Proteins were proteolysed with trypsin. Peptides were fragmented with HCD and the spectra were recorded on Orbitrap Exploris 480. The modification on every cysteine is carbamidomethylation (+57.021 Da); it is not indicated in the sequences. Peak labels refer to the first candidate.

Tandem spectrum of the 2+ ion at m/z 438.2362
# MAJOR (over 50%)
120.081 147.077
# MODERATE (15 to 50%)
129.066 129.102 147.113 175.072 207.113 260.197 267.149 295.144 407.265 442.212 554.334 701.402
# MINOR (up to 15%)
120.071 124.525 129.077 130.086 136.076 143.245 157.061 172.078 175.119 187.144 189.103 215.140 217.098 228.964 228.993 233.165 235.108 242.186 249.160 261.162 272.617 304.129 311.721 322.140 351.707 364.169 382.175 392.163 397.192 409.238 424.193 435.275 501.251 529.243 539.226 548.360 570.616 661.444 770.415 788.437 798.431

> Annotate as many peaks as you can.
147.113 [y1], 260.197 [y2], 407.265 [y3], 554.334 [y4], 701.402 [y5], 788.437 [y6], 175.072 [b2], 322.140 [b3], 129.102 [y1-H2O], 130.086 [y1-NH3], 242.186 [y2-H2O], 157.061 [b2-H2O], 304.129 [b3-H2O], 147.077 [a2], 207.113 [int. SF-CO], 217.098 [int. SF-H2O], 233.165 [int. FL-CO], 235.108 [int. SF], 261.162 [int. FL], 267.149 [int. FF-CO], 295.144 [int. FF], 364.169 [int. SFF-H2O], 382.175 [int. SFF], 442.212 [int. FFF], 529.243 [int. SFFF], 120.081 [immonium F]

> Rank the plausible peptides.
{"SSFFFLK": "almost certain"}

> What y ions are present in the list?
y1, y2, y3, y4, y5 and y6.

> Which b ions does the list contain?
b2 and b3.